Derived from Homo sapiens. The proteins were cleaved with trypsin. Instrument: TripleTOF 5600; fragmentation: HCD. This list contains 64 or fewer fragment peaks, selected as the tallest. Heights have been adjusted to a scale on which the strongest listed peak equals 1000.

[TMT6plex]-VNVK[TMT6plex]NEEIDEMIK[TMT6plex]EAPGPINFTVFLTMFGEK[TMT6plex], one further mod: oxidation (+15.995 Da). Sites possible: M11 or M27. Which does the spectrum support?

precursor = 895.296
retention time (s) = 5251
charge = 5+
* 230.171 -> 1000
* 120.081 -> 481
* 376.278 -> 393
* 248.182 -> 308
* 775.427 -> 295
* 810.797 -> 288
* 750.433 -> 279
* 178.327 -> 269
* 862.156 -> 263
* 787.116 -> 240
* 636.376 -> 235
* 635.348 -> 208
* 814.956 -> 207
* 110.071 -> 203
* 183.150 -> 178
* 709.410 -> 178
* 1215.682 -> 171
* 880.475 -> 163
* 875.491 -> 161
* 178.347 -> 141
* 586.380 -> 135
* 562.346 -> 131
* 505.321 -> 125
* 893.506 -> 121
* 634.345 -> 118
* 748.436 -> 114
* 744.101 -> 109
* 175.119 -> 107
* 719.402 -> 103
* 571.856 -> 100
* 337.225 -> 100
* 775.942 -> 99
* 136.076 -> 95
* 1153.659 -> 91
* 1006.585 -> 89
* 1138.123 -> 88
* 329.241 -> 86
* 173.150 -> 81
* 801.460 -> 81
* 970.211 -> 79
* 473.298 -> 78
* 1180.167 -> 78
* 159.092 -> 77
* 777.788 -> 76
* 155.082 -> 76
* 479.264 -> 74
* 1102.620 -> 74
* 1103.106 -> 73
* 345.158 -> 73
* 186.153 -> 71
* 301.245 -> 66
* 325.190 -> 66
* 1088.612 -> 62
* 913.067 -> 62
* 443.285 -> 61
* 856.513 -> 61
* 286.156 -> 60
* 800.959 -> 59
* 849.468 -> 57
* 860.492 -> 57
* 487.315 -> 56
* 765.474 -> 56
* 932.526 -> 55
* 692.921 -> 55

The site of modification is M27; the peptide is [TMT6plex]-VNVK[TMT6plex]NEEIDEMIK[TMT6plex]EAPGPINFTVFLTM[Oxidation]FGEK[TMT6plex]. ion(s): b14+++ at 787.116, b15+++ at 810.797 and b15++ at 1215.682 | fits: M27 | does not fit: M11.

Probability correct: 98%
Peak annotations: 230.171 whole tag, 120.081 immonium F, 376.278 y1+, 810.797 b15+++, 750.433 b9++, 862.156 b17+++, 787.116 b14+++, 636.376 b7++, 814.956 b10++, 709.410 y4+, 1215.682 b15++, 880.475 b11++, 562.346 y3+, 505.321 y2+, 893.506 y6-CH4SO+, 744.101 b13+++, 571.856 b6++, 1153.659 y8-CH4SO+, 1006.585 y7-CH4SO+, 329.241 b1+, 970.211 b20+++, 1180.167 b14++, 155.082 PG internal, 479.264 PGPIN internal, 301.245 a1+, 325.190 PIN internal, 443.285 b2+, 487.315 y2-H2O+, 692.921 b8++